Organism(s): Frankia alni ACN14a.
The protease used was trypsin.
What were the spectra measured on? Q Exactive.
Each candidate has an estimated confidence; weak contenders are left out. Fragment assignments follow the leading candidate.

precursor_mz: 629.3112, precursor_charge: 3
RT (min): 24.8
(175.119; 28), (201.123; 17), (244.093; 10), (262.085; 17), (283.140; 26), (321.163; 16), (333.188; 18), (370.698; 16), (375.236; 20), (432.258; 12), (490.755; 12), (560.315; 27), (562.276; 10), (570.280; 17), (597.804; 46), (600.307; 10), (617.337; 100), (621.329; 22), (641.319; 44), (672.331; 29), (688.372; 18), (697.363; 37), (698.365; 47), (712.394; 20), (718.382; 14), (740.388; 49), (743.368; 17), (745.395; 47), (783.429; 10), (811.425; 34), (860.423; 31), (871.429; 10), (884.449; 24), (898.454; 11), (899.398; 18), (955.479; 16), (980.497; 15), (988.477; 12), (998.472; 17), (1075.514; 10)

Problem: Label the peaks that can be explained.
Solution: 175.12 [y1 +R] | 333.19 [y3 +AS] | 432.26 [y4 +V] | 560.32 [y6 +GA] | 617.34 [y7 +G] | 688.37 [y8 +A] | 745.40 [y9 +G] | 860.42 [y10 +D] | 988.48 [y12 +GA] | 1075.51 [y13 +S] | 570.28 [b5] | 641.32 [b6 +A] | 321.16 [b6 2+] | 740.39 [b7 +V] | 370.70 [b7 2+] | 811.43 [b8 +A] | 898.45 [b9 +S] | 955.48 [b10 +G] | 600.31 [y7-NH3] | 712.39 [a7] | 783.43 [a8] | 244.09 [int. GAD]

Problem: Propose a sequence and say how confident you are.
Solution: RGPC[Carbamidomethyl]VAVASGADGAGGAVASR
ID confidence: highly likely, 90%

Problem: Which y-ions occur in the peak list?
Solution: y1, y3, y4, y6, y7, y8, y9, y10, y12 and y13.

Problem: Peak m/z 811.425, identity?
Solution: mz=811.425; ion=b8; description=the first 8 residues (RGPCVAVA), charge 1+

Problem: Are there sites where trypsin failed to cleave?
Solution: Count: 1. Location: after R1.